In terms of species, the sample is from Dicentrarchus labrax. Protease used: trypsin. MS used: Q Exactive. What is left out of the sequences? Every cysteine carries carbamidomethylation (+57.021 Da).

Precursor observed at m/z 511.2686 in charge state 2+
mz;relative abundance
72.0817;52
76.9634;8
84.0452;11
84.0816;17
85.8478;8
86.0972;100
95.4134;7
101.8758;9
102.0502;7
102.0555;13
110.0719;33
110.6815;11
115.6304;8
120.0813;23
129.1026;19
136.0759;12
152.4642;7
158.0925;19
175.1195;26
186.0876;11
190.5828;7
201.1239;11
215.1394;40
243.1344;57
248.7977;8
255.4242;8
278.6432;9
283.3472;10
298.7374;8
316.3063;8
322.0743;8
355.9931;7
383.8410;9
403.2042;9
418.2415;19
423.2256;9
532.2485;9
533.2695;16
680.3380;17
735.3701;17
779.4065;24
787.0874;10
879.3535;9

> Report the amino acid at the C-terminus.
R, that is, arginine.

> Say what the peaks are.
175.1195 y_1
418.2415 y_3
533.2695 y_4
680.3380 y_5
779.4065 y_6
243.1344 b_2
158.0925 y_1-NH3
215.1394 a_2
72.0817 imm V
84.0452 imm E-H2O
84.0816 imm K-NH3
86.0972 imm L/I
102.0555 imm E
120.0813 imm F

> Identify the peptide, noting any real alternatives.
* LEVFDKDR 0.99

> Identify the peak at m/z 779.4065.
For m/z 779.4065, the assignment is y_6: the last 6 residues (VFDKDR), charge 1+.

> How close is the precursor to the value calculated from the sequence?
Theoretical m/z = 511.2693, thus error = -1.3 ppm.